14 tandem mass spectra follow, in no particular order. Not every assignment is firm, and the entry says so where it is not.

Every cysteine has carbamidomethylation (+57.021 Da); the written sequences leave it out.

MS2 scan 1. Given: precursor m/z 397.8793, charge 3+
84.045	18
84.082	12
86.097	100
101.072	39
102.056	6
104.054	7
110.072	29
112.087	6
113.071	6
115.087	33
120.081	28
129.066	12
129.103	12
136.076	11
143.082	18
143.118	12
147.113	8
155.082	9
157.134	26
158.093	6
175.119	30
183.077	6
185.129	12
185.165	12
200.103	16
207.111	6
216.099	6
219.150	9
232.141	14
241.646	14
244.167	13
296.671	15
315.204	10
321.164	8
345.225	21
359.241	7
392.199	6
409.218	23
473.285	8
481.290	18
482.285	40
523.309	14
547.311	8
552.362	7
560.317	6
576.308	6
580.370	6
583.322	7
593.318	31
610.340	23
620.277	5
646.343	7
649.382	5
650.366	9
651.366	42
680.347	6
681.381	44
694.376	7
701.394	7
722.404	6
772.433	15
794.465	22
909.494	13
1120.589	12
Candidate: AGGPHAEVNALR [0.99]
Intensity explained: 31%
Protein: Riboflavin biosynthesis protein RibD (ribD2, A0ABY3ZAU0)
Residues: 52-63
Identified fragments:
- 84.045: imm(E-H2O)
- 86.097: imm(L/I)
- 101.072: a2
- 102.056: imm(E)
- 110.072: imm(H)
- 112.087: imm(R-NH3)
- 129.066: b2
- 158.093: a3
- 175.119: y1
- 359.241: y3
- 473.285: y4
- 620.277: b7
- 701.394: y6
- 772.433: y7
- 909.494: y8
- 1120.589: y11

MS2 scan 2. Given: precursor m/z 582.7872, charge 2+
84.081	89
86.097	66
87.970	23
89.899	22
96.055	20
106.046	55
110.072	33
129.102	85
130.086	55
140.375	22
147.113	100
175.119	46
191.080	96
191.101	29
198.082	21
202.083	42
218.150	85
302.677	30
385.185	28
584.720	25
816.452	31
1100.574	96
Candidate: SNM(ox)NKDQLAK [0.90]
Intensity explained: 50%
Protein: Plasmid stabilization protein (SRIMR7_08170, A0ABY3YWW3)
Residues: 97-106
Identified fragments:
- 84.081: imm(K-NH3)
- 86.097: imm(L/I)
- 129.102: y1-H2O
- 130.086: y1-NH3
- 147.113: y1
- 202.083: b2
- 218.150: y2
- 816.452: y7

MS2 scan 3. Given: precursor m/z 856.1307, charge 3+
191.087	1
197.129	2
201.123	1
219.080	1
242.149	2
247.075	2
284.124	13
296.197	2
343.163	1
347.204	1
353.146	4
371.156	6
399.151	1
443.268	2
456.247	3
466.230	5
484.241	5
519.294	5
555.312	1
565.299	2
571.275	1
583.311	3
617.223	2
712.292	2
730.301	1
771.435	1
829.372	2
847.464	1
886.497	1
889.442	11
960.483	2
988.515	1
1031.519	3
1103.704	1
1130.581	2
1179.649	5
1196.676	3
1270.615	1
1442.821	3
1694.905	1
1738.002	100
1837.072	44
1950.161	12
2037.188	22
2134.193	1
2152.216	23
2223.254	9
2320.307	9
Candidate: MDPADSIVPVVFVPGRPVLTETAR [0.99]
Intensity explained: 85%
Protein: Homoserine kinase (thrB, A0ABY3Z0C1)
Residues: 167-190
Identified fragments:
- 197.129: int(VP)
- 201.123: int(SI)
- 219.080: a2
- 247.075: b2
- 284.124: int(DPA)
- 296.197: int(VPV)
- 347.204: y3
- 371.156: int(PADS)
- 399.151: int(DPAD)
- 443.268: int(PVVF)
- 484.241: int(PADSI)
- 583.311: int(PADSIV)
- 617.223: b6
- 712.292: b7-H2O
- 730.301: b7
- 829.372: b8
- 886.497: y8
- 1179.649: y11-NH3
- 1196.676: y11
- 1442.821: y13
- 1738.002: y16
- 1837.072: y17
- 1950.161: y18
- 2037.188: y19
- 2134.193: y20-H2O
- 2152.216: y20
- 2223.254: y21
- 2320.307: y22

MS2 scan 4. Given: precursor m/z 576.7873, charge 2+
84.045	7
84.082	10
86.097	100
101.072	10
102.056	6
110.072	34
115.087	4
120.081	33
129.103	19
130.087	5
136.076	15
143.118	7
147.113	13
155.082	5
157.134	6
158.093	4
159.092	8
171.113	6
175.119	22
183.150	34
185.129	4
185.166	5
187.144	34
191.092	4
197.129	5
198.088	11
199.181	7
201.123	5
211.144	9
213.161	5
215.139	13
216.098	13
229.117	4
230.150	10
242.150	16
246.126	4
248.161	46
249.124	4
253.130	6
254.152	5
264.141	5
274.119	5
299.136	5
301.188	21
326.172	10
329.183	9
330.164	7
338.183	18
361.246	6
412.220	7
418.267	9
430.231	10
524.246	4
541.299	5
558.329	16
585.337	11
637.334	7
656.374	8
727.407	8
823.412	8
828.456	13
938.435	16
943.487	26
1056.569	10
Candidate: TLDWLADYR [0.99]
Intensity explained: 33%
Protein: Nicotinate phosphoribosyltransferase (pncB1, A0ABY3Z7S7)
Residues: 91-99
Identified fragments:
- 86.097: imm(L/I)
- 136.076: imm(Y)
- 158.093: y1-NH3
- 159.092: imm(W)
- 175.119: y1
- 187.144: a2
- 197.129: b2-H2O
- 215.139: b2
- 330.164: b3
- 338.183: y2
- 524.246: y4
- 637.334: y5
- 823.412: y6
- 938.435: y7

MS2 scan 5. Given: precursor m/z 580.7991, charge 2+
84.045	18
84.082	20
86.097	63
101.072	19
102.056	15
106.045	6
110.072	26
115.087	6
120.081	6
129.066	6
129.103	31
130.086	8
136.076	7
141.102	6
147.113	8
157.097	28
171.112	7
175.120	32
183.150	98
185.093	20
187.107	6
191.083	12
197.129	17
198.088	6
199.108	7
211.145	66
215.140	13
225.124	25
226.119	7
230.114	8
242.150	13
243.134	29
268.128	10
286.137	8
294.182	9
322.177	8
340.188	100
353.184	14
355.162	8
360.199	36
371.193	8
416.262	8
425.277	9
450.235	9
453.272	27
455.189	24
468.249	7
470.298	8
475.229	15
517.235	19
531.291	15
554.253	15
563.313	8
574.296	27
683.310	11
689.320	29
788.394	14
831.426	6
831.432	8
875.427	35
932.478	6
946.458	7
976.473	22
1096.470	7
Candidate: TQEQLDSALR [0.45]; else other [0.55]
Identified fragments:
- 84.045: imm(E-H2O)
- 86.097: imm(L/I)
- 101.072: imm(Q)
- 102.056: imm(E)
- 175.120: y1
- 230.114: b2

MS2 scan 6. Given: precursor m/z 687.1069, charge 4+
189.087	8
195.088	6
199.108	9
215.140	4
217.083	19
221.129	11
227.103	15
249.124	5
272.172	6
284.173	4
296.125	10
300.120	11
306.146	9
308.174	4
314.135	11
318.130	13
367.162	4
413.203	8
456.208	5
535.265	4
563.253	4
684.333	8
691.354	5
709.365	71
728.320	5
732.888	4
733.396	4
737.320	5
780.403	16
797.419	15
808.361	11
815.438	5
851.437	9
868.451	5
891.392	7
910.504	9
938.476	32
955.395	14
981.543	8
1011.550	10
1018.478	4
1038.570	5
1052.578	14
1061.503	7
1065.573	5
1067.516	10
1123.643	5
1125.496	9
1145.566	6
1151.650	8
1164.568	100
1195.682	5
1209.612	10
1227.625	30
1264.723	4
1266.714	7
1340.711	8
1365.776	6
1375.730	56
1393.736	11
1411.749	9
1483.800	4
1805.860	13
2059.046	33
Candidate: TDTLIDRPTVDLAAVPESAAPAEQHK [0.98]
Intensity explained: 58%
Protein: Diadenosine tetraphosphatase (SRIMR7_19365, A0ABY3Z436)
Residues: 52-77
Identified fragments:
- 189.087: a2
- 199.108: int(PT)
- 215.140: int(TL)
- 217.083: b2
- 227.103: int(PE)
- 284.173: y2
- 296.125: int(PES-H2O)
- 300.120: b3-H2O
- 314.135: int(PES)
- 318.130: b3
- 413.203: b4-H2O
- 456.208: int(PESAA)
- 691.354: y6-H2O
- 709.365: y6
- 732.888: b14-H2O 2+
- 733.396: b14-H2O 2+ isotope
- 780.403: y7
- 797.419: b7-H2O
- 851.437: y8
- 938.476: y9
- 1067.516: y10
- 1164.568: y11
- 1209.612: b11-H2O
- 1227.625: b11
- 1340.711: b12
- 1393.736: b13-H2O
- 1411.749: b13

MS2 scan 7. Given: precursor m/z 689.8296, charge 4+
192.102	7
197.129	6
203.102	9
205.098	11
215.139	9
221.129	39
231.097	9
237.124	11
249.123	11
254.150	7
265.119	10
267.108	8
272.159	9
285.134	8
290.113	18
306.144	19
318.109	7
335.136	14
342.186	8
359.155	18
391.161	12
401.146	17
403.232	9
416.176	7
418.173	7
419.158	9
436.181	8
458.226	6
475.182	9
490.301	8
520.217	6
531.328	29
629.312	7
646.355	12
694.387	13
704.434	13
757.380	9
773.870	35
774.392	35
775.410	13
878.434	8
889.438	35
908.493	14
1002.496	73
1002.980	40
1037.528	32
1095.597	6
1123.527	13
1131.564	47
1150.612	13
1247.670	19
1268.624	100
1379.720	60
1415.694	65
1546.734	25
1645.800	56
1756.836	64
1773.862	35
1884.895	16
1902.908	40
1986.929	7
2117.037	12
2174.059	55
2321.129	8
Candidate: GNYTFGLTEQVMFHEIDQDKIDR [0.99]
Intensity explained: 67%
Protein: Large ribosomal subunit protein uL5 (rplE, A0ABY3Z5W5)
Residues: 132-154
Identified fragments:
- 197.129: int(LT-H2O)
- 203.102: int(TE-CO)
- 205.098: int(FG)
- 215.139: int(LT)
- 221.129: int(TF-CO)
- 231.097: int(TE)
- 237.124: int(YT-CO)
- 249.123: int(TF)
- 254.150: int(GLT-H2O)
- 265.119: int(YT)
- 267.108: int(HE)
- 272.159: int(GLT)
- 285.134: int(FH)
- 306.144: int(TFG)
- 318.109: b3-NH3
- 335.136: b3
- 359.155: int(TEQ)
- 403.232: y3
- 416.176: int(MFH)
- 418.173: b4-H2O
- 419.158: b4-NH3
- 436.181: b4
- 458.226: int(TEQV)
- 531.328: y4
- 646.355: y5
- 757.380: y6-NH3
- 773.870: y12 2+
- 878.434: y14-H2O 2+
- 889.438: y7
- 1131.564: y9
- 1268.624: y10
- 1415.694: y11
- 1546.734: y12
- 1645.800: y13
- 1756.836: y14-NH3
- 1773.862: y14
- 1884.895: y15-H2O
- 1902.908: y15
- 1986.929: y16-NH3
- 2117.037: y17
- 2174.059: y18
- 2321.129: y19

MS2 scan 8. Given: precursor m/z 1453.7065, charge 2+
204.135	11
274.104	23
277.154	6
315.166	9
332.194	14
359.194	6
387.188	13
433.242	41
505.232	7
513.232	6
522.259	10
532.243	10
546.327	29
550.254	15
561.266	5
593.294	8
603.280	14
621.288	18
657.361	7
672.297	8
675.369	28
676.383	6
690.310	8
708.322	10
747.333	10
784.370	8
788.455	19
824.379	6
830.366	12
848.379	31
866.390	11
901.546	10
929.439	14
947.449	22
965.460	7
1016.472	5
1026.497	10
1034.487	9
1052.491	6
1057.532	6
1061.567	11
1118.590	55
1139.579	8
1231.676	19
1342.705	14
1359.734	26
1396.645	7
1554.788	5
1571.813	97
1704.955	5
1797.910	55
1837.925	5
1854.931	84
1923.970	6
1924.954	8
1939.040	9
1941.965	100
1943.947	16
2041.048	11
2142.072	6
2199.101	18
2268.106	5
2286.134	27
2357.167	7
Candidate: TGDLYASGTVSGPEPDQLGCLLELTQGK [0.99]
Intensity explained: 86%
Protein: fumarylacetoacetase (SRIMR7_22005, A0ABY3Z4S6)
Residues: 333-360
Identified fragments:
- 204.135: y2
- 274.104: b3
- 277.154: int(LY)
- 315.166: y3-NH3
- 332.194: y3
- 359.194: a4
- 387.188: b4
- 433.242: y4
- 522.259: a5
- 532.243: b5-H2O
- 546.327: y5
- 550.254: b5
- 593.294: a6
- 603.280: b6-H2O
- 621.288: b6
- 657.361: y6-H2O
- 675.369: y6
- 690.310: b7-H2O
- 708.322: b7
- 747.333: b8-H2O
- 788.455: y7
- 848.379: b9-H2O
- 866.390: b9
- 901.546: y8
- 947.449: b10-H2O
- 965.460: b10
- 1034.487: b11-H2O
- 1052.491: b11
- 1061.567: y9
- 1118.590: y10
- 1231.676: y11
- 1342.705: y12-NH3
- 1359.734: y12
- 1554.788: y14-NH3
- 1571.813: y14
- 1797.910: y16
- 1854.931: y17
- 1941.965: y18
- 2041.048: y19
- 2142.072: y20
- 2199.101: y21
- 2268.106: y22-H2O
- 2286.134: y22
- 2357.167: y23

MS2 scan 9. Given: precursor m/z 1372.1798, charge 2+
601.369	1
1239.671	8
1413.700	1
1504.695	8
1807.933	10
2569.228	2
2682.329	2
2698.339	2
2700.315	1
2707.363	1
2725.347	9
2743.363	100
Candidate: GEVISSTFDRPAEDHTTVAELAIER [0.60]; else other [0.40]
Identified fragments:
- 601.369: y5
- 1239.671: y11
- 1504.695: b14
- 1807.933: y16
- 2569.228: b24
- 2743.363: precursor

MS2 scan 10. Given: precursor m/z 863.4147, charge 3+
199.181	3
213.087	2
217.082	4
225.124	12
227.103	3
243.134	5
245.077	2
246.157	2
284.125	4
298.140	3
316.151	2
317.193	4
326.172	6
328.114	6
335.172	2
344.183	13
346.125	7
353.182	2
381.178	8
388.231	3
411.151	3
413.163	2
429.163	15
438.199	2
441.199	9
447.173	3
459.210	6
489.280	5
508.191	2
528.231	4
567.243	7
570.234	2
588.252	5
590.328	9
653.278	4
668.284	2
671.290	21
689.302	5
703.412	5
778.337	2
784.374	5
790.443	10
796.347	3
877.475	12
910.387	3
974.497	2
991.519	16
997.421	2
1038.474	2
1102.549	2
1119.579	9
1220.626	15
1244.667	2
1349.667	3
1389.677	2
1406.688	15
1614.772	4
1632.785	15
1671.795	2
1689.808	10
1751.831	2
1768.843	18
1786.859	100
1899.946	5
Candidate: (ac)-TVTDETIPGPEGETQNSSLTTAAAR [0.99]
Intensity explained: 87%
Protein: Major membrane protein I (mmpI2, A0ABY3YUV1)
Residues: 2-26
Identified fragments:
- 217.082: int(TD)
- 225.124: b2-H2O
- 227.103: int(PE)
- 243.134: b2
- 245.077: int(DE)
- 246.157: y2
- 284.125: int(GPE)
- 298.140: int(VTD-H2O)
- 316.151: int(VTD)
- 317.193: y3
- 326.172: b3-H2O
- 328.114: int(TDE-H2O)
- 344.183: b3
- 346.125: int(TDE)
- 381.178: int(PGPE)
- 388.231: y4
- 438.199: int(PGPEG)
- 441.199: b4-H2O
- 447.173: int(TDET)
- 459.210: b4
- 489.280: y5
- 567.243: int(PGPEGE)
- 588.252: b5
- 590.328: y6
- 671.290: b6-H2O
- 689.302: b6
- 703.412: y7
- 784.374: b7-H2O
- 790.443: y8
- 877.475: y9
- 974.497: y10-NH3
- 991.519: y10
- 1102.549: y11-NH3
- 1119.579: y11
- 1220.626: y12
- 1349.667: y13
- 1406.688: y14
- 1614.772: y16-H2O
- 1632.785: y16
- 1671.795: y17-H2O
- 1689.808: y17
- 1768.843: y18-H2O
- 1786.859: y18
- 1899.946: y19

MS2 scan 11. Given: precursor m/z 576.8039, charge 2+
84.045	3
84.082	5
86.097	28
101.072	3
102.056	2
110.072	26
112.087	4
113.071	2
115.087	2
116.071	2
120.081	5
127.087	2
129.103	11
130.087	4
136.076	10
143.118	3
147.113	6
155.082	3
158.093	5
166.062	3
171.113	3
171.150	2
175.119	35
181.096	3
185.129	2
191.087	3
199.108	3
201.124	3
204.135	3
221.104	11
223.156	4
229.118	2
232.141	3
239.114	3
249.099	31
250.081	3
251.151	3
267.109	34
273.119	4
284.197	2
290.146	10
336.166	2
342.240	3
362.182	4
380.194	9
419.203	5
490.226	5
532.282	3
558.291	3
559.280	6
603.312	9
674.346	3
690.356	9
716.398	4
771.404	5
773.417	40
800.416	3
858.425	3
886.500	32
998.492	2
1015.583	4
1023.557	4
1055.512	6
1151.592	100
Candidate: EHIGLLAEDR [0.99]
Intensity explained: 56%
Protein: 1,2-epoxyphenylacetyl-CoA isomerase (paaG2, A0ABY3Z040)
Residues: 68-77
Identified fragments:
- 84.045: imm(E-H2O)
- 86.097: imm(L/I)
- 102.056: a1
- 110.072: imm(H)
- 112.087: imm(R-NH3)
- 143.118: int(IG-CO)
- 158.093: y1-NH3
- 171.113: int(IG)
- 175.119: y1
- 185.129: int(LA)
- 223.156: int(HI-CO)
- 239.114: a2
- 249.099: b2-H2O
- 251.151: int(HI)
- 267.109: b2
- 273.119: y2-NH3
- 284.197: int(IGL)
- 290.146: y2
- 362.182: b3-H2O
- 380.194: b3
- 419.203: b4-H2O
- 490.226: y4
- 603.312: y5
- 716.398: y6
- 773.417: y7
- 886.500: y8
- 1023.557: y9

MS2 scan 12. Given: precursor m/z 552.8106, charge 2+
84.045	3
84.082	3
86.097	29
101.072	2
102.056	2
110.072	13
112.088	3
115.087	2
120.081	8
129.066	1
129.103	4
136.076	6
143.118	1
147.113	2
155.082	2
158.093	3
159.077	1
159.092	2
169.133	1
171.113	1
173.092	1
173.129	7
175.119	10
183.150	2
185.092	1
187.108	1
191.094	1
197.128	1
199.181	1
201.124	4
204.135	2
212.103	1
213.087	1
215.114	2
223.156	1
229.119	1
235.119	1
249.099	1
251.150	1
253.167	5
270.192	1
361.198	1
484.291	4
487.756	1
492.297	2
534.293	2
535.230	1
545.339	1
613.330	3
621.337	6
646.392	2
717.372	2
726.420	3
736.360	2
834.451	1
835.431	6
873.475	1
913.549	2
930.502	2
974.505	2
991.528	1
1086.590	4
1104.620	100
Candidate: IRVDELFGR [0.99]
Intensity explained: 70%
Protein: Acyl-CoA dehydrogenase (mmgC9, A0ABY3YX44)
Residues: 575-583
Identified fragments:
- 84.045: imm(E-H2O)
- 86.097: imm(L/I)
- 102.056: imm(E)
- 112.088: imm(R-NH3)
- 120.081: imm(F)
- 158.093: y1-NH3
- 175.119: y1
- 215.114: y2-NH3
- 253.167: b2-NH3
- 270.192: b2
- 361.198: y3-H2O
- 484.291: b4
- 487.756: y8-NH3 2+
- 492.297: y4
- 613.330: b5
- 621.337: y5
- 726.420: b6
- 736.360: y6
- 835.431: y7
- 873.475: b7
- 930.502: b8
- 974.505: y8-NH3
- 991.528: y8
- 1104.620: precursor

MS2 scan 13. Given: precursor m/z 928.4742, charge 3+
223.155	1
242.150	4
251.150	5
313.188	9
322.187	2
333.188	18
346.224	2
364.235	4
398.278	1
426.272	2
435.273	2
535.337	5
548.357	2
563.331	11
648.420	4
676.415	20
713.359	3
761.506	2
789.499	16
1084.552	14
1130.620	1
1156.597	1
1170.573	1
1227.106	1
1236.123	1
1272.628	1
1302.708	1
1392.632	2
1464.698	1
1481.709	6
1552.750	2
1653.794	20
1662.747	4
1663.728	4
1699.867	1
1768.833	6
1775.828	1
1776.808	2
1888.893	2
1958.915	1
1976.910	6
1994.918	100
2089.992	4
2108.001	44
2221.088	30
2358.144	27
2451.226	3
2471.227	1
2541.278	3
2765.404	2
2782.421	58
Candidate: LQALHLLPEDTAPGAGDSAGRPAPDGTR [0.90]
Intensity explained: 81%
Protein: Pentachlorophenol 4-monooxygenase (pcpB3, A0ABY3YUB9)
Residues: 524-551
Identified fragments:
- 223.155: int(LH-CO)
- 242.150: b2
- 251.150: int(LH)
- 313.188: b3
- 322.187: int(ALH)
- 333.188: y3
- 364.235: int(LHL)
- 398.278: a4
- 426.272: b4
- 435.273: int(ALHL)
- 535.337: a5
- 563.331: b5
- 648.420: a6
- 676.415: b6
- 713.359: y7
- 761.506: a7
- 789.499: b7
- 1084.552: y11
- 1130.620: b10
- 1170.573: y24-H2O 2+
- 1227.106: y25-H2O 2+
- 1236.123: y25 2+
- 1302.708: b12
- 1481.709: y16
- 1552.750: y17
- 1653.794: y18
- 1699.867: b17
- 1768.833: y19
- 1976.910: y21-H2O
- 1994.918: y21
- 2089.992: y22-H2O
- 2108.001: y22
- 2221.088: y23
- 2358.144: y24
- 2451.226: b25
- 2471.227: y25

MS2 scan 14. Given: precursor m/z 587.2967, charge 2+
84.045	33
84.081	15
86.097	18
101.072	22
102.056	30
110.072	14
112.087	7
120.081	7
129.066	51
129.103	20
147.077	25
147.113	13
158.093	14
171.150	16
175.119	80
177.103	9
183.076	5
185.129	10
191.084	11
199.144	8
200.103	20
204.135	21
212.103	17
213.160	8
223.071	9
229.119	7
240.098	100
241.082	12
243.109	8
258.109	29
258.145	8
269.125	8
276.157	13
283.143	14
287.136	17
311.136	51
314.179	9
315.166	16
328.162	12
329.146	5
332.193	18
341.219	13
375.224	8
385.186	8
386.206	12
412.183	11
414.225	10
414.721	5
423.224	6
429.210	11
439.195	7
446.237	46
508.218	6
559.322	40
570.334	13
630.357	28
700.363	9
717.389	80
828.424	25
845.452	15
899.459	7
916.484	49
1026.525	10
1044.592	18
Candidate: EQAQSALNQGK [0.99]
Intensity explained: 67%
Protein: Antitoxin (SRIMR7_13220, A0ABY3YYJ5)
Residues: 10-20
Identified fragments:
- 84.045: imm(E-H2O)
- 84.081: imm(K-NH3)
- 86.097: imm(L/I)
- 101.072: imm(Q)
- 102.056: a1
- 129.103: y1-H2O
- 147.113: y1
- 185.129: int(AL)
- 200.103: int(QA)
- 204.135: y2
- 240.098: b2-H2O
- 241.082: b2-NH3
- 243.109: int(NQ)
- 258.109: b2
- 269.125: int(AQS-H2O)
- 287.136: int(AQS)
- 311.136: b3-H2O
- 315.166: y3-NH3
- 328.162: int(QAQ)
- 329.146: b3
- 332.193: y3
- 386.206: int(SALN)
- 414.225: y8-H2O 2+
- 423.224: y8 2+
- 429.210: y4-NH3
- 439.195: b4-H2O
- 446.237: y4
- 559.322: y5
- 630.357: y6
- 700.363: y7-NH3
- 717.389: y7
- 828.424: y8-NH3
- 845.452: y8
- 899.459: y9-NH3
- 916.484: y9
- 1026.525: y10-H2O

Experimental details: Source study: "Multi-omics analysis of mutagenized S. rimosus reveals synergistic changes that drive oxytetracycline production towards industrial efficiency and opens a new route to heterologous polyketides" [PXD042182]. Organism: Streptomyces rimosus subsp. rimosus. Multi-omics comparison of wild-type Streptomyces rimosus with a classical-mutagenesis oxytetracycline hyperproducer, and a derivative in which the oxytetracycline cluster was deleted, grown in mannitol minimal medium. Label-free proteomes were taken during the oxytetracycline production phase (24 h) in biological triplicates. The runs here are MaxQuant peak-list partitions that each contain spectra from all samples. The peptides result from digestion with trypsin. Acquired on Q Exactive HF. The software merged each recognised isotope cluster into one peak at charge 1.